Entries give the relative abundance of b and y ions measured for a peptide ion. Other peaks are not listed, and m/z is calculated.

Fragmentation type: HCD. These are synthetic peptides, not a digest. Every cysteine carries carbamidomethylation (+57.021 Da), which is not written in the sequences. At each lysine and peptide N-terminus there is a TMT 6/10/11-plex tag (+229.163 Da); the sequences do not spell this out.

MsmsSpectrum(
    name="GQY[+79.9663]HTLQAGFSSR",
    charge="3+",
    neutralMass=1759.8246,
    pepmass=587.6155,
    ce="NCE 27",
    peaks=[(175.119, 11, "y1"), (262.151, 3, "y2"), (349.183, 7, "y3"), (376.688, 3, "y7(2+)"), (398.173, 57, "b4(2+)"), (415.250, 2, "b2"), (433.230, 3, "y8(2+)"), (448.697, 100, "b5(2+)"), (505.239, 54, "b6(2+)"), (553.273, 45, "y5"), (569.268, 79, "b7(2+)"), (604.787, 42, "b8(2+)"), (624.310, 58, "y6"), (633.297, 8, "b9(2+)"), (658.280, 4, "b3"), (706.832, 3, "b10(2+)"), (752.369, 65, "y7"), (793.864, 5, "b12(2+)"), (795.339, 13, "b4"), (865.453, 31, "y8"), (966.500, 16, "y9")]
)

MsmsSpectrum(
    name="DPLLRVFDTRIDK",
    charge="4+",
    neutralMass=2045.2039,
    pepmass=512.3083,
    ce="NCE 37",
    peaks=[(345.197, 29, "b1"), (376.276, 7, "y1"), (412.763, 3, "b5(2+)"), (431.271, 100, "y5(2+)"), (442.250, 3, "b2"), (481.615, 1, "b10(3+)"), (491.303, 6, "y2"), (535.832, 2, "b7(2+)"), (555.334, 6, "b3"), (557.652, 2, "b12(3+)"), (562.319, 4, "y7(2+)"), (568.012, 19, "y12(3+)"), (593.345, 56, "b8(2+)"), (604.387, 6, "y3"), (611.853, 4, "y8(2+)"), (643.869, 1, "b9(2+)"), (668.418, 2, "b4")]
)

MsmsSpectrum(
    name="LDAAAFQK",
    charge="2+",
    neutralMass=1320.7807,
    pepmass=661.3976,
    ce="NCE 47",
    peaks=[(343.254, 24, "b1"), (376.276, 24, "y1"), (458.281, 100, "b2"), (504.334, 9, "y2"), (529.318, 39, "b3"), (600.355, 36, "b4"), (651.403, 6, "y3"), (671.393, 17, "b5"), (722.440, 3, "y4"), (793.477, 2, "y5"), (818.461, 3, "b6"), (864.514, 2, "y6")]
)

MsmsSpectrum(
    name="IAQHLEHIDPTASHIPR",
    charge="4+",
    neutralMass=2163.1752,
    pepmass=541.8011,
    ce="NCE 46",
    peaks=[(175.119, 59, "y1"), (261.661, 15, "y4(2+)"), (272.172, 80, "y2"), (305.177, 5, "y5(2+)"), (340.208, 47, "b4(2+)"), (343.254, 38, "b1"), (353.536, 2, "b7(3+)"), (385.256, 34, "y3"), (391.219, 2, "y7(2+)"), (396.750, 15, "b5(2+)"), (414.291, 57, "b2"), (429.573, 9, "b9(3+)"), (439.746, 4, "y8(2+)"), (461.271, 33, "b6(2+)"), (522.315, 17, "y4"), (529.801, 26, "b7(2+)"), (542.350, 100, "b3"), (586.343, 3, "b8(2+)"), (609.347, 20, "y5"), (643.856, 15, "b9(2+)"), (679.409, 31, "b4"), (680.384, 26, "y6"), (742.907, 2, "b11(2+)"), (781.432, 9, "y7"), (792.493, 12, "b5"), (878.484, 19, "y8"), (921.536, 18, "b6"), (993.511, 2, "y9")]
)

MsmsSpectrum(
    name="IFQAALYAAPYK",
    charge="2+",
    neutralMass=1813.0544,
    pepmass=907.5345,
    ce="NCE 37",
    peaks=[(343.254, 38, "b1"), (376.276, 29, "y1"), (490.323, 22, "b2"), (539.339, 5, "y2"), (618.381, 35, "b3"), (636.392, 100, "y3"), (689.418, 33, "b4"), (707.429, 33, "y4"), (760.456, 50, "b5"), (778.466, 21, "y5"), (873.540, 40, "b6"), (941.529, 20, "y6"), (1036.603, 23, "b7"), (1054.613, 9, "y7"), (1107.640, 22, "b8"), (1125.651, 9, "y8"), (1178.677, 17, "b9"), (1196.688, 7, "y9"), (1324.746, 3, "y10"), (1471.815, 5, "y11")]
)

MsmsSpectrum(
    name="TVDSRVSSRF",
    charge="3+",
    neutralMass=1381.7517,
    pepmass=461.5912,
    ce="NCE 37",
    peaks=[(166.086, 4, "y1"), (331.218, 11, "b1"), (394.727, 4, "b5(2+)"), (409.219, 3, "y3"), (419.730, 100, "y7(2+)"), (430.286, 11, "b2"), (496.251, 14, "y4"), (531.293, 3, "b8(2+)"), (545.313, 69, "b3"), (595.320, 13, "y5"), (632.345, 3, "b4")]
)

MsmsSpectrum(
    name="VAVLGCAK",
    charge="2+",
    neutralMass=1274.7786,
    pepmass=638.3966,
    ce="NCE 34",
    peaks=[(329.239, 91, "b1"), (376.276, 44, "y1"), (400.276, 100, "b2"), (447.313, 24, "y2"), (499.344, 91, "b3"), (607.344, 21, "y3"), (612.428, 49, "b4"), (664.365, 97, "y4"), (669.450, 16, "b5"), (777.449, 63, "y5"), (829.480, 11, "b6"), (876.517, 30, "y6"), (900.517, 8, "b7"), (947.555, 55, "y7")]
)

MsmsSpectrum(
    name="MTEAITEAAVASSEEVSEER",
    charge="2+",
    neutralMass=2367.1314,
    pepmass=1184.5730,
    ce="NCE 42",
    peaks=[(175.119, 48, "y1"), (304.162, 38, "y2"), (361.211, 52, "b1"), (462.258, 24, "b2"), (520.236, 12, "y4"), (591.301, 100, "b3"), (619.305, 19, "y5"), (662.338, 95, "b4"), (748.347, 13, "y6"), (775.422, 27, "b5"), (876.470, 18, "b6"), (1005.512, 18, "b7"), (1051.454, 7, "y9"), (1076.550, 13, "b8"), (1122.491, 11, "y10"), (1147.587, 13, "b9"), (1292.596, 6, "y12"), (1363.634, 9, "y13"), (1593.724, 6, "y15")]
)

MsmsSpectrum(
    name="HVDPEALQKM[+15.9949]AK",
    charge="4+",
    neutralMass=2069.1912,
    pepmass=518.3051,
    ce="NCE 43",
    peaks=[(184.118, 8, "b1(2+)"), (233.652, 2, "b2(2+)"), (291.166, 59, "b3(2+)"), (339.692, 8, "b4(2+)"), (367.229, 82, "b1"), (376.276, 19, "y1"), (404.214, 12, "b5(2+)"), (439.732, 4, "b6(2+)"), (447.313, 18, "y2"), (466.298, 20, "b2"), (476.307, 10, "y4(2+)"), (540.336, 9, "y5(2+)"), (581.324, 100, "b3"), (594.348, 4, "y3"), (596.878, 4, "y6(2+)"), (632.397, 5, "y7(2+)"), (678.377, 2, "b4"), (696.918, 2, "y8(2+)"), (807.420, 8, "b5"), (878.457, 5, "b6")]
)

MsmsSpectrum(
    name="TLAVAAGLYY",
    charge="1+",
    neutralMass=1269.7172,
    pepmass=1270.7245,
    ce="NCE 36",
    peaks=[(331.218, 25, "b1"), (345.145, 2, "y2"), (444.302, 44, "b2"), (515.339, 100, "b3"), (614.407, 63, "b4"), (685.445, 47, "b5"), (756.482, 21, "b6"), (813.503, 33, "b7"), (926.587, 6, "b8")]
)